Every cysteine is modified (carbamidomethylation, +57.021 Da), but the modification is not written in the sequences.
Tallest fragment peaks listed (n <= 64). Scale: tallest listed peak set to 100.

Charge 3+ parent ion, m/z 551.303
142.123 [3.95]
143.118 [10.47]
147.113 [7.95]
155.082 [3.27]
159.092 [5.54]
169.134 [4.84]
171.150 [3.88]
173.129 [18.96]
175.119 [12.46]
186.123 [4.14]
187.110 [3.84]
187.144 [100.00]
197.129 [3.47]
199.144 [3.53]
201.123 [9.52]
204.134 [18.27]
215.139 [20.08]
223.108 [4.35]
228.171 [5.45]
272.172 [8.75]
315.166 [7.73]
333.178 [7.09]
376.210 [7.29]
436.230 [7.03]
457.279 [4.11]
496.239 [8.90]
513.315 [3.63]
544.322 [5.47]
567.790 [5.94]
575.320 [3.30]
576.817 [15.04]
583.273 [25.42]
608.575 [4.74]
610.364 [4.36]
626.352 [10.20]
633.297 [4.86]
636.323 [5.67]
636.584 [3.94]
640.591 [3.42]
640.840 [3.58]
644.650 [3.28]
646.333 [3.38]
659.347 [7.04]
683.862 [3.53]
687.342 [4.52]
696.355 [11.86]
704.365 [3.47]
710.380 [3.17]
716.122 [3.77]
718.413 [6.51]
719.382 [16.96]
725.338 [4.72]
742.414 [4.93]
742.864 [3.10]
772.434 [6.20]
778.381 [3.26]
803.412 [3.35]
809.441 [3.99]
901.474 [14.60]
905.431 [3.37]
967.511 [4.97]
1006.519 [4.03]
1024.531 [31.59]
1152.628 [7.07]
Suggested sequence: TLADVKGGTLISYEGK, probability 0.99
Chemical formula: C73H122N18O25
Calculated monoisotopic mass: 1650.8829 Da
Explained intensity: 64%
Backbone bonds with an ion: 14 of 15
Precursor neutral mass: 1650.887 Da
Residues the ladder does not order: T1-L2
Annotated peaks: 147.113 = y1; 173.129 = IS-28 internal; 186.123 = y2-18; 187.110 = y2-17; 187.144 = a2; 197.129 = b2-18; 201.123 = IS internal; 204.134 = y2; 215.139 = b2; 228.171 = VK internal; 315.166 = y3-18; 333.178 = y3; 496.239 = y4; 576.817 = y11(2+); 583.273 = y5; 626.352 = y12(2+); 683.862 = y13(2+); 696.355 = y6; 710.380 = y14-18(2+); 719.382 = y14(2+); 742.414 = b8; 809.441 = y7; 967.511 = y9; 1006.519 = y10-18; 1024.531 = y10; 1152.628 = y11

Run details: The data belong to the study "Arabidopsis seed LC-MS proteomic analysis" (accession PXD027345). The sample was prepared from Arabidopsis thaliana. Conditions of this sample: strain: Columbia-0; material: germinating seeds; genotype: wild type; extract: total protein, chloroform/methanol precipitation, tryptic digest. The sample was digested using trypsin. The peptide ions were fragmented by HCD; the mass spectrometer was Q Exactive HF.